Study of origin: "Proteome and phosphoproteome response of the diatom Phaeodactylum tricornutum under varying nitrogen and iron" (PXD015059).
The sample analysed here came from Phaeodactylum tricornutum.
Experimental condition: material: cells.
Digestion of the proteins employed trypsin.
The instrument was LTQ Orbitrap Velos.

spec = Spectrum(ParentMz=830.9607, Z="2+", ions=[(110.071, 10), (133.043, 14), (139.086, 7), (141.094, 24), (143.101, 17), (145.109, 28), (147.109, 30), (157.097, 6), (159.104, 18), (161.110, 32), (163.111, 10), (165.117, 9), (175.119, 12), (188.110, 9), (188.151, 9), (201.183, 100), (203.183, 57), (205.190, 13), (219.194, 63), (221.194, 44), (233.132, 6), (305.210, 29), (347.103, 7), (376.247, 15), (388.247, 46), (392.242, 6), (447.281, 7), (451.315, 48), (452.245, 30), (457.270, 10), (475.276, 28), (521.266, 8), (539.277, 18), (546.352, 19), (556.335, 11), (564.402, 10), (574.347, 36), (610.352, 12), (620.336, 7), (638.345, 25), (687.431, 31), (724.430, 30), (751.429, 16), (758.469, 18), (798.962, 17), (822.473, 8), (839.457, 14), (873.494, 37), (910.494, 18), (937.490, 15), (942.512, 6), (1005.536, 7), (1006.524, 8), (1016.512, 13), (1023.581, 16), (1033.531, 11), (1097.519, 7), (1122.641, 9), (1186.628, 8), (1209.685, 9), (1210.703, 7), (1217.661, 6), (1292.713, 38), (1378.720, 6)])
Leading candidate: (itraq8)-M(ox)SVLADC(cam)LK(itraq8)
Assignment confidence: confident, 99%
PTMs: an iTRAQ 8-plex tag on the N-terminus, oxidation on M1, carbamidomethylation on C7 and an iTRAQ 8-plex tag on K9; Monoisotopic mass: 1659.9149 Da; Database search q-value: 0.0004; Protein: 40S ribosomal protein S15a (PTTT1_LOCUS34952, A0A8J9SRD7); Position in protein: 4-12; Order not shown by the fragments: none
Fragment matches:
451.315 → y1
564.402 → y2
724.430 → y3
839.457 → y4
910.494 → y5
1023.581 → y6
1122.641 → y7
1209.685 → y8
452.245 → b1
539.277 → b2
638.345 → b3
751.429 → b4
822.473 → b5
937.490 → b6
1097.519 → b7
475.276 → b2-CH4SO
521.266 → b2-H2O
574.347 → b3-CH4SO
620.336 → b3-H2O
687.431 → b4-CH4SO
758.469 → b5-CH4SO
873.494 → b6-CH4SO
1033.531 → b7-CH4SO
610.352 → a3
798.962 → prec-CH4SO^2
347.103 → ADC(cam) internal
133.043 → imm. C(cam)
305.210 → cleaved tag